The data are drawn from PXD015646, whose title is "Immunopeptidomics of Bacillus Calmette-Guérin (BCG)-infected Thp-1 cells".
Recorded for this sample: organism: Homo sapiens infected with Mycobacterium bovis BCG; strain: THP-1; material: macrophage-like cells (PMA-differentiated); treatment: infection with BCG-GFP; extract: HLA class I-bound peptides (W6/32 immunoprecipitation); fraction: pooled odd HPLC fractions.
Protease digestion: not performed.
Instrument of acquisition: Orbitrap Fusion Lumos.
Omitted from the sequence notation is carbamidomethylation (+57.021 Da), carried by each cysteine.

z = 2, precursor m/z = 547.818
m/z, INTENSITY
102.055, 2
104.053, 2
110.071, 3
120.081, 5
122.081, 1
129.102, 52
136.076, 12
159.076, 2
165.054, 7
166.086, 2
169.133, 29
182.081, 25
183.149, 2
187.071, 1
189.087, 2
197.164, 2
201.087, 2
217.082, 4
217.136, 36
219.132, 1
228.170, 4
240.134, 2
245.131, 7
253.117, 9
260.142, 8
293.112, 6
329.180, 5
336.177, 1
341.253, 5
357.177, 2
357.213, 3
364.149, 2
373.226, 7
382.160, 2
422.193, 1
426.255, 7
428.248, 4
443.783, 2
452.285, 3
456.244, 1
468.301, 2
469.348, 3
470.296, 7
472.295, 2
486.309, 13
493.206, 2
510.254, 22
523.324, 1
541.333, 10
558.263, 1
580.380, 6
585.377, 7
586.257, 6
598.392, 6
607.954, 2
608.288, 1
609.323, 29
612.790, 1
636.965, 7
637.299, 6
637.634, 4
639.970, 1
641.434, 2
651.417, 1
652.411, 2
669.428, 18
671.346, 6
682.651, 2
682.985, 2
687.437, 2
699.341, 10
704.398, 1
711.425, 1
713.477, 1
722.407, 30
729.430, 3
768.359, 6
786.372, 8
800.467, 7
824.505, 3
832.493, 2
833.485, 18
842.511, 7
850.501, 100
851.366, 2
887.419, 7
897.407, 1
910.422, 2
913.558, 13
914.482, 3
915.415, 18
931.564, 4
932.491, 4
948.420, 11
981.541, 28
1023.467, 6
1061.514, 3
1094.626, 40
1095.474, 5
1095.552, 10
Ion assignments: 102.06: immonium E, 104.05: immonium M, 136.08: immonium Y, 182.08: y1, 201.09: EA internal, 217.14: a2, 228.17: VK internal, 245.13: b2, 253.12: y2, 260.14: MK internal, 329.18: KEA internal, 341.25: KIV internal, 357.21: VKE internal, 364.15: y3-H2O, 373.23: b3, 382.16: y3, 428.25: VKEA internal, 468.30: b4-H2O, 469.35: KIVK internal, 470.30: IVKE internal, 472.30: MKIV internal, 486.31: b4, 510.25: y4, 585.38: b5, 609.32: y5, 704.40: y6-H2O, 713.48: b6, 722.41: y6, 824.51: b7-H2O, 832.49: y7-H2O, 842.51: b7, 850.50: y7, 913.56: b8, 981.54: y8, 1094.63: precursor
Rank 1: LMKIVKEAY
P(correct): 0.99
PTMs: none
Backbone bonds with an ion: 8 of 8
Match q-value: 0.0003
From protein: Thymocyte nuclear protein 1 (THYN1, Q9P016)
Observed mass: 1093.621 Da
Residues whose order the peaks leave open: none